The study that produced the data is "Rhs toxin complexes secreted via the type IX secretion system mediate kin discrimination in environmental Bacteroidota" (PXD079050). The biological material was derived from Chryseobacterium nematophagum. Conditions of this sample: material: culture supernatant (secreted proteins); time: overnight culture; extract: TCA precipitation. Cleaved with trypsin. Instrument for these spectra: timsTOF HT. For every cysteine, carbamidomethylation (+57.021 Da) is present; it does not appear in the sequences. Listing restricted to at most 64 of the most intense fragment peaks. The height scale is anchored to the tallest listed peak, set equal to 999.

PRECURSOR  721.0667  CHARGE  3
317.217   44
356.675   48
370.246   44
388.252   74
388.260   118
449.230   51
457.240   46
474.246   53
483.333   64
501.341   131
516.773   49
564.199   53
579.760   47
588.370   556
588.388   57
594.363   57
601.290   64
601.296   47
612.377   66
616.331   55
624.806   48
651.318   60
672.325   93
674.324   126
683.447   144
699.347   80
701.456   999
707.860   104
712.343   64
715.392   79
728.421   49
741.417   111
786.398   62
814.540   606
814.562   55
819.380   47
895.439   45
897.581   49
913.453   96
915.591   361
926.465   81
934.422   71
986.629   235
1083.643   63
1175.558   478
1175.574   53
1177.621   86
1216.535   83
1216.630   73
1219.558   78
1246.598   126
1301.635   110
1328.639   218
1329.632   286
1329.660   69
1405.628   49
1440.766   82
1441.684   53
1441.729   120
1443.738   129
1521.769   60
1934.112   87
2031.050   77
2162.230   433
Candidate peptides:
1. LQKLEEGDFDATILSLAGIK, 99%
Mods: none; Mass error: +4.8 ppm; Matched intensity: 61%; Cleavages seen: 13 of 19; Precursor neutral mass: 2160.178 Da
Annotation:
m/z 701.456: y7
m/z 814.540: y8
m/z 588.370: y6
m/z 1175.558: b10
m/z 915.591: y9
m/z 1329.632: b12-H2O
m/z 986.629: y10
m/z 683.447: y7-H2O
m/z 501.341: y5
m/z 1246.598: b11
m/z 674.324: b12²⁺
m/z 741.417: b6
m/z 913.453: b8
m/z 715.392: precursor-NH3³⁺
m/z 2031.050: y19-NH3
m/z 388.252: y4
m/z 612.377: b5
m/z 483.333: b4
m/z 1083.643: y11-H2O
m/z 594.363: b5-H2O
m/z 897.581: y9-H2O
m/z 579.760: b10-NH3²⁺
m/z 457.240: b8²⁺
m/z 895.439: b8-H2O
m/z 317.217: y3
m/z 370.246: b3